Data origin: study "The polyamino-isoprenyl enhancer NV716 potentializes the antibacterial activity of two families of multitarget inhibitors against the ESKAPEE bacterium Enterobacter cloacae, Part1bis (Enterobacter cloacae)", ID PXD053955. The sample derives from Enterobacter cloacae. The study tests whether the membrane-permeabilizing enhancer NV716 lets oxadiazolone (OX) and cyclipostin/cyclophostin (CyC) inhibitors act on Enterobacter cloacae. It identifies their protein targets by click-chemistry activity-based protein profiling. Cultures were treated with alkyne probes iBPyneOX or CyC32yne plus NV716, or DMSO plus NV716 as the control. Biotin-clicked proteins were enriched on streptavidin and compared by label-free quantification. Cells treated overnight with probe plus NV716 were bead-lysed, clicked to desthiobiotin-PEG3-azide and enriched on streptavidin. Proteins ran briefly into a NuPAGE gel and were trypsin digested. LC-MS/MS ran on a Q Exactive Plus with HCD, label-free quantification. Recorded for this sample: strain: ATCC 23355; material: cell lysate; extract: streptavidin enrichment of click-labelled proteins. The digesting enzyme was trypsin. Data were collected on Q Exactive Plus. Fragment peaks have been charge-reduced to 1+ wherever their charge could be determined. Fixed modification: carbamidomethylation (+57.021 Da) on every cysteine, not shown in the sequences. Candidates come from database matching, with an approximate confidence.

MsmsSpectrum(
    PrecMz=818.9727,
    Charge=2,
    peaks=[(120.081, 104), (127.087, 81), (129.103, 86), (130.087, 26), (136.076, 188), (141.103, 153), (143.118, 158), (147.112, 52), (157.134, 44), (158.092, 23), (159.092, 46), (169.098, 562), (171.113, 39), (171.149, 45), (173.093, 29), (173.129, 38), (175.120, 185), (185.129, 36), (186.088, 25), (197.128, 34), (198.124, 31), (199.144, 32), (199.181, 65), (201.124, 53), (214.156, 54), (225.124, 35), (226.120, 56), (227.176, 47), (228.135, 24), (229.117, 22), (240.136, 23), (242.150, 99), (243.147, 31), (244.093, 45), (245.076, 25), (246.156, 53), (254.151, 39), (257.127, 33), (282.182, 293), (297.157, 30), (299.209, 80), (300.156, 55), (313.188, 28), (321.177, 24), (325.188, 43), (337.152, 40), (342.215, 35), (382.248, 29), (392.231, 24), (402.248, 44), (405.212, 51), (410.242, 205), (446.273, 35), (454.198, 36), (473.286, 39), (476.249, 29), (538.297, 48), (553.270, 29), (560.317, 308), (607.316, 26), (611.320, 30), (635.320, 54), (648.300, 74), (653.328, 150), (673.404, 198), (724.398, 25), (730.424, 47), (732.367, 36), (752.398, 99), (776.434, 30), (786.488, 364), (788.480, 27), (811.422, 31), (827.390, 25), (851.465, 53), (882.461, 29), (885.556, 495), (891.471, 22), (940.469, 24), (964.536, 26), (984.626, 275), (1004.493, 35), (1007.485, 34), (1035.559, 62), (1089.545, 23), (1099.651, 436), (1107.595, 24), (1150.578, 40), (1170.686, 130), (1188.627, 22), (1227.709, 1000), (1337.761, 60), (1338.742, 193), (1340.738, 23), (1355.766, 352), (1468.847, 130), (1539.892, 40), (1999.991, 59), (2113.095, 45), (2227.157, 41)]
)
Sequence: PALQGADVVLISAGVAR - 99%
Mods: none | Chemical formula: C72H125N21O22 | Precursor mass error: +0.0 ppm | Matched intensity: 76% | Backbone bonds with an ion: 15 of 16 | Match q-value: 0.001 | Protein match: Malate dehydrogenase (mdh, A0A7H8UCD5) | Location: 65-81 | Species: Enterobacter cloacae | Measured neutral mass: 1635.931 Da | Stretches of unproven order: G14-V15
Identified fragments: a2 at 141.10; int(VA-CO) at 143.12; int(AL-CO) at 157.13; y1-NH3 at 158.09; b2 at 169.10; int(VA) at 171.11; int(VV-CO) at 171.15; int(IS-CO) at 173.13; y1 at 175.12; int(AL) at 185.13; int(QG) at 186.09; int(VV) at 199.14; int(LI-CO) at 199.18; int(IS) at 201.12; int(LQ-CO) at 214.16; int(LI) at 227.18; int(AGV) at 228.14; int(LQ) at 242.15; int(GAD) at 244.09; y2 at 246.16; int(QGA) at 257.13; b3 at 282.18; int(ALQ) at 313.19; a4 at 382.25; b4-H2O at 392.23; y4 at 402.25; b4 at 410.24; y5 at 473.29; b6 at 538.30; y6 at 560.32; b7-H2O at 635.32; b7 at 653.33; y7 at 673.40; a8 at 724.40; b8 at 752.40; y8 at 786.49; b9 at 851.47; y9 at 885.56; y10 at 984.63; y11 at 1099.65; y12 at 1170.69; y13 at 1227.71; y14-H2O at 1337.76; y14-NH3 at 1338.74; y14 at 1355.77; y15 at 1468.85; y16 at 1539.89